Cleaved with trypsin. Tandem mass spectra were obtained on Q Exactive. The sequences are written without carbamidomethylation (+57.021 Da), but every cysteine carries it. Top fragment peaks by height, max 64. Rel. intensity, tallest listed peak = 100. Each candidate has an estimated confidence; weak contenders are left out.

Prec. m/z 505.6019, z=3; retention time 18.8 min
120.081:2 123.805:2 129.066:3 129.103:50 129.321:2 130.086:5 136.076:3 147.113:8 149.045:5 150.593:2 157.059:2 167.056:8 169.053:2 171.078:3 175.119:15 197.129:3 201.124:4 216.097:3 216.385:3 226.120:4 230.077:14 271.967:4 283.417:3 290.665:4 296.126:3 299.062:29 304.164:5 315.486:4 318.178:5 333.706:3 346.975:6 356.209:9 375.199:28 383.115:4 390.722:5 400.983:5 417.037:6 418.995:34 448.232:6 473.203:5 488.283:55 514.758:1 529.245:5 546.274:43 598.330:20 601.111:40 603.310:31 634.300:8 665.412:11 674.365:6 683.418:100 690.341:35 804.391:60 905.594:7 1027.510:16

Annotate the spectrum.
  175.119 y1 +R
  304.164 y2 +E
  375.199 y3 +A
  488.283 y4 +I
  603.310 y5 +D
  690.341 y6 +S
  804.391 y7 +N
  598.330 b5
  356.209 b6^2+ +I
  1027.510 b9 +NSD
  514.758 y9-H2O^2+
  290.665 b5-H2O^2+
  448.232 b8-NH3^2+

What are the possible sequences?
RKPSEINSDIAER, probability 99%